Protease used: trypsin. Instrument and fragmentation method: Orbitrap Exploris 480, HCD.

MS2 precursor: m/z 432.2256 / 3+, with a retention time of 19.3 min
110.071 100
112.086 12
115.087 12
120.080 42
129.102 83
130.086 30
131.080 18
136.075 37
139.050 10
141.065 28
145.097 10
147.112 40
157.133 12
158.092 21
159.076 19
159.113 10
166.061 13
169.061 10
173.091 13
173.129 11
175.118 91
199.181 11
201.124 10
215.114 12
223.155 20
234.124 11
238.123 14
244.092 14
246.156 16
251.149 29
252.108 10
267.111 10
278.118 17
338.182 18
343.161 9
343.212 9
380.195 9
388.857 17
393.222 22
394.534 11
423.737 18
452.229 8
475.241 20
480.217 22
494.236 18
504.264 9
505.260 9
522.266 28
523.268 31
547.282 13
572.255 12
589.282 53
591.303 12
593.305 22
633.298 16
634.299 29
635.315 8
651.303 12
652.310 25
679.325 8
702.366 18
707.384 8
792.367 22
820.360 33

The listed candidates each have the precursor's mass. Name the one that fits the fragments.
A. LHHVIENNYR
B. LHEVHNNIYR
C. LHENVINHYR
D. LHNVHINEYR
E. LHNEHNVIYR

C, which is LHENVINHYR. b and y ions with a match: 5 for A, 5 for B, 10 for C, 4 for D and 5 for E.

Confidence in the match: 99%
Labelled peaks: H immonium = 110.071, R-NH3 immonium = 112.086, Y immonium = 136.075, y1-NH3+ = 158.092, y1+ = 175.118, a2+ = 223.155, y3++ = 238.123, b2+ = 251.149, y2+ = 338.182, ENV internal = 343.161, b3+ = 380.195, y9+++ = 394.534, y3+ = 475.241, HENV internal = 480.217, b4+ = 494.236, y4-NH3+ = 572.255, y4+ = 589.282, b5+ = 593.305, y5+ = 702.366